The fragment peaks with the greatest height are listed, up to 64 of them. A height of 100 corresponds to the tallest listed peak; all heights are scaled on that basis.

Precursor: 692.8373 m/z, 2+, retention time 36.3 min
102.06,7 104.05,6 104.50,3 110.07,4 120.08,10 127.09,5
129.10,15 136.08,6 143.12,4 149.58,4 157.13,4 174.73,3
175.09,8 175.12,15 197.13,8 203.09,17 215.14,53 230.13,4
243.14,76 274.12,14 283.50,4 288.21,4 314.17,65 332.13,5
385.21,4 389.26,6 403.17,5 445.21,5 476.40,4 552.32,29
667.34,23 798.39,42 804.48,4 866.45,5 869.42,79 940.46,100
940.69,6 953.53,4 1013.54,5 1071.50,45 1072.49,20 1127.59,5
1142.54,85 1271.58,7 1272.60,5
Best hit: LEAMAAMDYLTR 98%
Modified residues: none
Formula: C59H97N15O19S2
Calculated mass: 1383.6527 Da
Backbone bonds with an ion: 10 of 11
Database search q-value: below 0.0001
Source protein: diguanylate cyclase (C3Y92_04335, A0A4P6HKS7)
Residues whose order the peaks leave open: L10-T11
Assigned peaks:
102.06,7[Imm-E] 104.05,6[Imm-M] 104.50,3[none] 110.07,4[none] 120.08,10[none] 127.09,5[none]
129.10,15[none] 136.08,6[Imm-Y] 143.12,4[none] 149.58,4[none] 157.13,4[none] 174.73,3[none]
175.09,8[int. AM-CO] 175.12,15[y_1] 197.13,8[none] 203.09,17[int. AM] 215.14,53[a_2] 230.13,4[none]
243.14,76[b_2] 274.12,14[int. AMA] 283.50,4[none] 288.21,4[none] 314.17,65[b_3] 332.13,5[int. EAM]
385.21,4[none] 389.26,6[y_3] 403.17,5[int. EAMA] 445.21,5[b_4] 476.40,4[none] 552.32,29[y_4]
667.34,23[y_5] 798.39,42[y_6] 804.48,4[none] 866.45,5[none] 869.42,79[y_7] 940.46,100[y_8]
940.69,6[none] 953.53,4[none] 1013.54,5[none] 1071.50,45[y_9] 1072.49,20[none] 1127.59,5[none]
1142.54,85[y_10] 1271.58,7[y_11] 1272.60,5[none]

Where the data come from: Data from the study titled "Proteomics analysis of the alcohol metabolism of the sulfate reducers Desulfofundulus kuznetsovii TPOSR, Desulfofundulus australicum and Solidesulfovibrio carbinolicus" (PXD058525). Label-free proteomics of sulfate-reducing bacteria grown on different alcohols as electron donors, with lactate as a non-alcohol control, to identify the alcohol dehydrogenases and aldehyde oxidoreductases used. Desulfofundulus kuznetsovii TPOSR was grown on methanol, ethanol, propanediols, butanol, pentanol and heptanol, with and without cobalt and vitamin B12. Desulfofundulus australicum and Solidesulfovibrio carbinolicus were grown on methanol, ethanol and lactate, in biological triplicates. Sample details: material: cells; genotype: wild type; treatment: electron donor: methanol; dose: 20 mM; medium: sulfate basal medium with cobalt and vitamin B12; time: mid-exponential phase. Enzyme: trypsin. The measurements used Orbitrap Exploris 480 as the mass spectrometer and HCD for fragmentation.